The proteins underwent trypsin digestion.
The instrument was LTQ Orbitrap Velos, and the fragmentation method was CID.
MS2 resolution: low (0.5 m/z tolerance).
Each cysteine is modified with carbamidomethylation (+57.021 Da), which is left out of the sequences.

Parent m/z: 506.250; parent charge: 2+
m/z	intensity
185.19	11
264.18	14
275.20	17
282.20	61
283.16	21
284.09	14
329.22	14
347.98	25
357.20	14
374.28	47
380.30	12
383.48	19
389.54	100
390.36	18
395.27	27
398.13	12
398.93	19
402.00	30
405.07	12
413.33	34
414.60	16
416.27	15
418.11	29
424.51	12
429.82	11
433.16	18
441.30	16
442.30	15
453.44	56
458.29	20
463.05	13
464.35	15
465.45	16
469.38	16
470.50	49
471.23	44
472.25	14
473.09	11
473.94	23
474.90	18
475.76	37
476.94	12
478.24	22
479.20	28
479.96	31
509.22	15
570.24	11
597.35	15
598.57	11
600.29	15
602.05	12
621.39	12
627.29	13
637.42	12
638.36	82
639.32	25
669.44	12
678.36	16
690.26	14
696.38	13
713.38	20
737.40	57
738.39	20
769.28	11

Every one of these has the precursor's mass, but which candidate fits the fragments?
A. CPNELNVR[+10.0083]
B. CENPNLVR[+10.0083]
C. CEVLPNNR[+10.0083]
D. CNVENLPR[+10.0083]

D, peptide CNVENLPR[+10.0083].

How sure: 99%
Peaks accounted for: 185.19: y1; 264.18: y2-H2O; 275.20: b2; 282.20: y2; 357.20: b3-NH3; 374.28: b3; 395.27: y3; 638.36: y5; 639.32: y5 isotope; 737.40: y6; 738.39: y6 isotope